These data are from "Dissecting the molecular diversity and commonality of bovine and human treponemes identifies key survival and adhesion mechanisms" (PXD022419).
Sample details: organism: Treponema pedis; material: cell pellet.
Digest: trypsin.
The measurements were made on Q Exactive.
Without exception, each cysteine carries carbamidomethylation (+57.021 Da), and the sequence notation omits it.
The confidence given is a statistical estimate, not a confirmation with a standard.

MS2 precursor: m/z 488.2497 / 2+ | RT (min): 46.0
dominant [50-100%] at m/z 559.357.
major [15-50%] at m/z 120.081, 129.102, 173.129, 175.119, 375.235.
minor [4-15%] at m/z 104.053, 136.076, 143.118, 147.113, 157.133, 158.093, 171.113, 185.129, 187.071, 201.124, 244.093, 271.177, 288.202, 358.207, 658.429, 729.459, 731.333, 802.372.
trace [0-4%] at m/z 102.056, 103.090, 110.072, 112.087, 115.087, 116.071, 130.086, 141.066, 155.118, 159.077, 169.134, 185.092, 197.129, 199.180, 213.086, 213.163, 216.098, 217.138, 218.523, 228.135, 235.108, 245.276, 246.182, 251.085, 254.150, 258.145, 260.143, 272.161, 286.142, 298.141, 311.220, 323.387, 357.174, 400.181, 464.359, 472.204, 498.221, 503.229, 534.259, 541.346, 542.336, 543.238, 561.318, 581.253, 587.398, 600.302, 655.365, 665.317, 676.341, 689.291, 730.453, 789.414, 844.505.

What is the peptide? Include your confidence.
GEIDWLSR
Reliability: fairly high, 85%
Not ruled out: GEIDWSLR (very low, 10%)

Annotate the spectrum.
375.235 -> y3, 175.119 -> y1, 158.093 -> y1-17, 358.207 -> y3-17, 187.071 -> b2, 561.318 -> y4, 676.341 -> y5, 159.077 -> a2, 272.161 -> a3, 112.087 -> immonium R-17, 102.056 -> immonium E
Probable co-eluting peptide: MNKELDAVALSIR, charge 3, m/z 487.27; its peaks: 288.202 -> y2, 503.229 -> b4, 559.357 -> y5, 658.429 -> y6, 729.459 -> y7, 802.372 -> b7